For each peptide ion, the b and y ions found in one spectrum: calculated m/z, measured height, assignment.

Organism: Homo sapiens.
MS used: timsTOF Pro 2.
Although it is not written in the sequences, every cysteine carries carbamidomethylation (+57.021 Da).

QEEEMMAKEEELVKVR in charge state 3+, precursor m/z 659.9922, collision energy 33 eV
m/z=258.108 | relInt=34 | ann=b2; m/z=372.242 | relInt=52 | ann=y6²⁺; m/z=402.282 | relInt=88 | ann=y3; m/z=436.764 | relInt=25 | ann=y7²⁺; m/z=501.285 | relInt=36 | ann=y8²⁺
m/z=501.351 | relInt=62 | ann=y4; m/z=516.194 | relInt=24 | ann=b4; m/z=565.332 | relInt=100 | ann=y9²⁺; m/z=600.851 | relInt=35 | ann=y10²⁺; m/z=614.435 | relInt=46 | ann=y5
m/z=666.371 | relInt=42 | ann=y11²⁺; m/z=731.891 | relInt=59 | ann=y12²⁺; m/z=743.477 | relInt=40 | ann=y6; m/z=796.413 | relInt=30 | ann=y13²⁺; m/z=860.934 | relInt=29 | ann=y14²⁺
m/z=872.520 | relInt=9 | ann=y7; m/z=925.455 | relInt=52 | ann=y15²⁺; m/z=1001.563 | relInt=80 | ann=y8; m/z=1129.658 | relInt=23 | ann=y9; m/z=1331.735 | relInt=31 | ann=y11
m/z=1477.619 | relInt=9 | ann=b12

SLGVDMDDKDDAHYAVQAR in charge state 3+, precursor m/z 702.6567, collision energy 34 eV
m/z=201.123 | relInt=50 | ann=b2; m/z=258.145 | relInt=71 | ann=b3; m/z=374.215 | relInt=19 | ann=y3; m/z=422.725 | relInt=31 | ann=y7²⁺; m/z=458.243 | relInt=63 | ann=y8²⁺
m/z=472.240 | relInt=22 | ann=b5; m/z=473.283 | relInt=33 | ann=y4; m/z=515.757 | relInt=27 | ann=y9²⁺; m/z=544.320 | relInt=67 | ann=y5; m/z=637.318 | relInt=58 | ann=y11²⁺
m/z=694.831 | relInt=38 | ann=y12²⁺; m/z=700.293 | relInt=17 | ann=b13²⁺; m/z=707.383 | relInt=40 | ann=y6; m/z=752.345 | relInt=66 | ann=y13²⁺; m/z=817.344 | relInt=29 | ann=b15²⁺
m/z=817.865 | relInt=29 | ann=y14²⁺; m/z=844.442 | relInt=15 | ann=y7; m/z=866.878 | relInt=34 | ann=b16²⁺; m/z=875.378 | relInt=72 | ann=y15²⁺; m/z=924.913 | relInt=29 | ann=y16²⁺
m/z=953.423 | relInt=100 | ann=y17²⁺; m/z=1030.506 | relInt=16 | ann=y9; m/z=1076.456 | relInt=25 | ann=b10; m/z=1145.533 | relInt=15 | ann=y10

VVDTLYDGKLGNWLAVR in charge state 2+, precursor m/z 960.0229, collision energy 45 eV
m/z=274.187 | relInt=56 | ann=y2; m/z=314.171 | relInt=15 | ann=b3; m/z=345.224 | relInt=32 | ann=y3; m/z=415.219 | relInt=72 | ann=b4; m/z=528.303 | relInt=100 | ann=b5
m/z=644.388 | relInt=41 | ann=y5; m/z=691.366 | relInt=45 | ann=b6; m/z=758.431 | relInt=43 | ann=y6; m/z=806.393 | relInt=51 | ann=b7; m/z=815.452 | relInt=15 | ann=y7
m/z=928.536 | relInt=33 | ann=y8; m/z=1056.631 | relInt=13 | ann=y9; m/z=1104.594 | relInt=33 | ann=b10; m/z=1113.653 | relInt=48 | ann=y10; m/z=1228.680 | relInt=72 | ann=y11
m/z=1275.658 | relInt=15 | ann=b12; m/z=1391.743 | relInt=15 | ann=y12; m/z=1605.875 | relInt=16 | ann=y14

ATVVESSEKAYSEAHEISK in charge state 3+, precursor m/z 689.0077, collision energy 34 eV
m/z=272.160 | relInt=44 | ann=b3; m/z=307.169 | relInt=100 | ann=y5²⁺; m/z=347.229 | relInt=45 | ann=y3; m/z=371.229 | relInt=62 | ann=b4; m/z=450.725 | relInt=32 | ann=y8²⁺
m/z=476.271 | relInt=53 | ann=y4; m/z=501.759 | relInt=36 | ann=b10²⁺; m/z=532.256 | relInt=59 | ann=y9²⁺; m/z=567.775 | relInt=63 | ann=y10²⁺; m/z=587.304 | relInt=48 | ann=b6
m/z=613.330 | relInt=43 | ann=y5; m/z=631.822 | relInt=74 | ann=y11²⁺; m/z=684.367 | relInt=45 | ann=y6; m/z=739.860 | relInt=46 | ann=y13²⁺; m/z=783.376 | relInt=45 | ann=y14²⁺
m/z=795.376 | relInt=51 | ann=b15²⁺; m/z=813.410 | relInt=32 | ann=y7; m/z=847.897 | relInt=69 | ann=y15²⁺; m/z=897.431 | relInt=87 | ann=y16²⁺; m/z=900.442 | relInt=30 | ann=y8
m/z=931.473 | relInt=51 | ann=b9; m/z=946.965 | relInt=79 | ann=y17²⁺; m/z=959.955 | relInt=76 | ann=b18²⁺; m/z=997.489 | relInt=59 | ann=y18²⁺; m/z=1002.510 | relInt=25 | ann=b10
m/z=1063.505 | relInt=90 | ann=y9; m/z=1134.543 | relInt=66 | ann=y10; m/z=1262.638 | relInt=14 | ann=y11; m/z=1391.680 | relInt=51 | ann=y12; m/z=1565.744 | relInt=56 | ann=y14

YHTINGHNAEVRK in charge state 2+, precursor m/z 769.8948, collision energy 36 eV
m/z=301.130 | relInt=44 | ann=b2; m/z=402.177 | relInt=31 | ann=b3; m/z=402.282 | relInt=71 | ann=y3; m/z=515.261 | relInt=100 | ann=b4; m/z=853.464 | relInt=51 | ann=y7
m/z=910.485 | relInt=17 | ann=y8; m/z=1008.465 | relInt=81 | ann=b9; m/z=1024.528 | relInt=21 | ann=y9; m/z=1137.507 | relInt=49 | ann=b10; m/z=1137.612 | relInt=56 | ann=y10
m/z=1236.576 | relInt=47 | ann=b11; m/z=1238.660 | relInt=67 | ann=y11

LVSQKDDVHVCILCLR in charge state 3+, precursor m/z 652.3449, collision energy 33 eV
m/z=443.237 | relInt=7 | ann=b8²⁺; m/z=448.234 | relInt=28 | ann=y3; m/z=467.254 | relInt=63 | ann=y7²⁺; m/z=511.767 | relInt=18 | ann=b9²⁺; m/z=535.784 | relInt=100 | ann=y8²⁺
m/z=561.318 | relInt=42 | ann=y4; m/z=585.318 | relInt=16 | ann=y9²⁺; m/z=671.372 | relInt=17 | ann=b6; m/z=674.402 | relInt=17 | ann=y5; m/z=697.858 | relInt=55 | ann=b12²⁺
m/z=700.345 | relInt=29 | ann=y11²⁺; m/z=764.392 | relInt=77 | ann=y12²⁺; m/z=786.399 | relInt=19 | ann=b7; m/z=828.421 | relInt=29 | ann=y13²⁺; m/z=834.416 | relInt=32 | ann=b14²⁺
m/z=834.432 | relInt=44 | ann=y6; m/z=871.937 | relInt=32 | ann=y14²⁺; m/z=885.468 | relInt=17 | ann=b8; m/z=933.501 | relInt=31 | ann=y7; m/z=1022.527 | relInt=33 | ann=b9
m/z=1070.560 | relInt=9 | ann=y8; m/z=1169.628 | relInt=7 | ann=y9; m/z=1284.655 | relInt=18 | ann=y10

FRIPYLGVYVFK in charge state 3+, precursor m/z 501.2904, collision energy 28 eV
m/z=294.181 | relInt=50 | ann=y2; m/z=304.177 | relInt=40 | ann=b2; m/z=393.250 | relInt=56 | ann=y3; m/z=417.261 | relInt=53 | ann=b3; m/z=556.313 | relInt=15 | ann=y4
m/z=655.381 | relInt=46 | ann=y5; m/z=677.377 | relInt=97 | ann=b5; m/z=678.379 | relInt=18 | ann=b11²⁺; m/z=712.403 | relInt=100 | ann=y6; m/z=790.461 | relInt=43 | ann=b6
m/z=847.482 | relInt=81 | ann=b7; m/z=946.551 | relInt=35 | ann=b8

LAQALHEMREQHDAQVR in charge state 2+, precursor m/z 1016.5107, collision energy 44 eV
m/z=473.283 | relInt=100 | ann=y4; m/z=588.310 | relInt=36 | ann=y5; m/z=763.410 | relInt=64 | ann=b7; m/z=1179.594 | relInt=31 | ann=b10; m/z=1559.738 | relInt=28 | ann=b13